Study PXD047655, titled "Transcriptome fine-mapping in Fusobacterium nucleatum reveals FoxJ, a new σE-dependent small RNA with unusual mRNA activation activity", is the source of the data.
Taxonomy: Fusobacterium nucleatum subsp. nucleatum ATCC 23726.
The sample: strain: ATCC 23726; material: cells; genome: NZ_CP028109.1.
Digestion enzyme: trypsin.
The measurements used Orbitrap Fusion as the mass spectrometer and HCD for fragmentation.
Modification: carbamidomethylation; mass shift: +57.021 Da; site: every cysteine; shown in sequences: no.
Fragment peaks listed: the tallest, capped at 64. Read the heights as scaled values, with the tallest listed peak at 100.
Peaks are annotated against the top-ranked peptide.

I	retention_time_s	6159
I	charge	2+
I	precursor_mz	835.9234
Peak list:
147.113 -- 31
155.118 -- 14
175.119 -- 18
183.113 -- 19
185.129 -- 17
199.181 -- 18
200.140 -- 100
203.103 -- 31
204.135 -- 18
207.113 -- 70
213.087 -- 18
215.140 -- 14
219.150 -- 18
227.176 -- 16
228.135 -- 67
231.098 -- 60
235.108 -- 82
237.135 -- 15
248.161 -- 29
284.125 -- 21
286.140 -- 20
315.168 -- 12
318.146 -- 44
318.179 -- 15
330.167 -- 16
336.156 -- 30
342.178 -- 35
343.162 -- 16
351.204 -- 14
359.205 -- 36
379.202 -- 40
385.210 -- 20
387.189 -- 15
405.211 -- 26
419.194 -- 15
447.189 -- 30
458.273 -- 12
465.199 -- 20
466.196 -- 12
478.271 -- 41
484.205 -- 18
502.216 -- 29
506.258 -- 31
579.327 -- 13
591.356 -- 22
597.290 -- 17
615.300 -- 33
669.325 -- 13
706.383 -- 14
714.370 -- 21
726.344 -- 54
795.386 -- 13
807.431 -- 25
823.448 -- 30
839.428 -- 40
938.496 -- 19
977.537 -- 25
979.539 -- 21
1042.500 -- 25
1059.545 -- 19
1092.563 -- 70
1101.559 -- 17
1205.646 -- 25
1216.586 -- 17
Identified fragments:
147.11 → y_1 +K
318.18 → y_3 +GN
405.21 → y_4 +S
506.26 → y_5 +T
669.33 → y_6 +Y
726.34 → y_7 +G
839.43 → y_8 +L
938.50 → y_9 +V
1101.56 → y_10 +Y
1216.59 → y_11 +D
228.14 → b_2 +NI
342.18 → b_3 +N
200.14 → a_2
343.16 → NLD internal
Best candidate: NINLDYVLGYTSGNK, probability 0.99
Theoretical neutral mass: 1669.8312 Da | Mass error: +0.7 ppm | Matched intensity: 27% | Bond coverage: 12 of 14 | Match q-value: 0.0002 | Organism: Fusobacterium nucleatum | Residues whose order the peaks leave open: N1-I2, G13-N14
Probably co-isolated: VFTDDNGVFAFVPSR (2+, m/z 835.91): y_1 175.12, y_3 359.21, y_4 458.27, y_7 823.45, y_9 979.54